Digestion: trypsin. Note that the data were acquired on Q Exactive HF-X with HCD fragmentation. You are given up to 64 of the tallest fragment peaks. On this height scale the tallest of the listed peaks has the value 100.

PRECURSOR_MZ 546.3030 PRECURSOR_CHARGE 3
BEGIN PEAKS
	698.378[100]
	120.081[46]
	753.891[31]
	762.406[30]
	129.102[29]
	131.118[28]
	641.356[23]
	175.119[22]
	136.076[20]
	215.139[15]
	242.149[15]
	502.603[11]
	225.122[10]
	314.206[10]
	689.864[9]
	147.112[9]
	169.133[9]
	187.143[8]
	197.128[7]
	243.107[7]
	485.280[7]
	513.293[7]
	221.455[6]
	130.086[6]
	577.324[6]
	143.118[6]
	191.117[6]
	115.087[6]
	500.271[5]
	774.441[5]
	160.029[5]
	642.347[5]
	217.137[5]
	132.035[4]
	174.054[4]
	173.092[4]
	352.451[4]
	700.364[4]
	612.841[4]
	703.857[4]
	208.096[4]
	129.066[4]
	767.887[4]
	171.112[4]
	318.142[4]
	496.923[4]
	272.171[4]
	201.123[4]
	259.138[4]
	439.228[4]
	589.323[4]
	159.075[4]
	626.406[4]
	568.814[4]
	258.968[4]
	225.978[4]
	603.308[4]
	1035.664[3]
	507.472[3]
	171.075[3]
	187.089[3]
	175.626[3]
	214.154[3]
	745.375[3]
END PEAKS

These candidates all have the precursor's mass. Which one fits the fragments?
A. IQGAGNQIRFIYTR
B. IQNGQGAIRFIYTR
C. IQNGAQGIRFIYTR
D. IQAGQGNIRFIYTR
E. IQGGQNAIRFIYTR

IQNGAQGIRFIYTR, choice C.

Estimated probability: 99%
Peak labels: 120.081 immonium F, 129.066 internal GA, 136.076 immonium Y, 143.118 internal GI-CO, 171.112 internal GI, 175.119 y1, 214.154 a2, 225.122 b2-NH3, 242.149 b2, 243.107 internal QN, 259.138 y2-NH3, 439.228 y3, 513.293 y8^2+, 568.814 y9-NH3^2+, 577.324 y9^2+, 612.841 y10^2+, 641.356 y11^2+, 689.864 y12-NH3^2+, 698.378 y12^2+, 753.891 y13-NH3^2+, 762.406 y13^2+